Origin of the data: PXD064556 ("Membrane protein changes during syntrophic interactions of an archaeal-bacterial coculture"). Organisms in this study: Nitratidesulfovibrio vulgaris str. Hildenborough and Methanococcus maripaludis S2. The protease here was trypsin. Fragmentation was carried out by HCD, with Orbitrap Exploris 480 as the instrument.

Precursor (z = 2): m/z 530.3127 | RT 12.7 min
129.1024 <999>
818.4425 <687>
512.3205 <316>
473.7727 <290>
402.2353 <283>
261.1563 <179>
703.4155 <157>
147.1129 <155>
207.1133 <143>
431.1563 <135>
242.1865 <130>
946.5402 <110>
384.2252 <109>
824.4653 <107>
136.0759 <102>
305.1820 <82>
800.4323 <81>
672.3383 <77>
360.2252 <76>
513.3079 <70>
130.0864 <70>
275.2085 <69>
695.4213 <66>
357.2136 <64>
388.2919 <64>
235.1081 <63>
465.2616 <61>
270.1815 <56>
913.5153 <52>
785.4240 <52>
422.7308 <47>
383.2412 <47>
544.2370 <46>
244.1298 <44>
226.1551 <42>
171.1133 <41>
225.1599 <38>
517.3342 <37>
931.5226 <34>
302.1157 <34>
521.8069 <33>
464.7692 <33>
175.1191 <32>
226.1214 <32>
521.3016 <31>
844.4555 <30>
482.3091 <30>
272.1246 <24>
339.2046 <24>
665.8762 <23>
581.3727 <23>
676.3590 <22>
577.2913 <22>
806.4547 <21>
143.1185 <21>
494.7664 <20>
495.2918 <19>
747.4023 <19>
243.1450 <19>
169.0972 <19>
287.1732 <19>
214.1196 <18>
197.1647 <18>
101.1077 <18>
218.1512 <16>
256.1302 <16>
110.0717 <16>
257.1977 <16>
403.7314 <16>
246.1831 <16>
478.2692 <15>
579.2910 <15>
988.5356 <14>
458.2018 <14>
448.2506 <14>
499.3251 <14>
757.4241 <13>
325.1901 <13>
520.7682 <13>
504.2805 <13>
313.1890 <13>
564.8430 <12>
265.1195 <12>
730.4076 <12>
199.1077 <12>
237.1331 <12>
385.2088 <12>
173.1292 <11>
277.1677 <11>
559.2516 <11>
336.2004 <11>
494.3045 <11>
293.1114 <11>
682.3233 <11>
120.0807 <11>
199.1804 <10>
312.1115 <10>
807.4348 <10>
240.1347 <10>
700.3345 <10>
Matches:
1) LKDWELKK	very strong
Modifications: none | Molecular formula: C50H82N12O13 | Theoretical neutral mass: 1058.6124 Da | Bond coverage: 7 of 7 | Source protein: Orotidine 5'-phosphate decarboxylase (MMP1270, Q6LXS8) | Neutral mass: 1058.611 Da
Peak assignments:
101.1077: Imm-K
129.1024: y1-18
130.0864: y1-17
147.1129: y1
225.1599: b2-17
242.1865: b2
257.1977: y2-18
275.2085: y2
339.2046: b3-18
357.2136: b3
388.2919: y3
431.1563: internal-DWE
464.7692: y7-18^2
465.2616: y7-17^2
473.7727: y7^2
499.3251: y4-18
517.3342: y4
521.8069: precursor-17^2
559.2516: internal-KDWE
672.3383: b5
703.4155: y5
757.4241: a6
785.4240: b6
800.4323: y6-18
818.4425: y6
913.5153: b7
946.5402: y7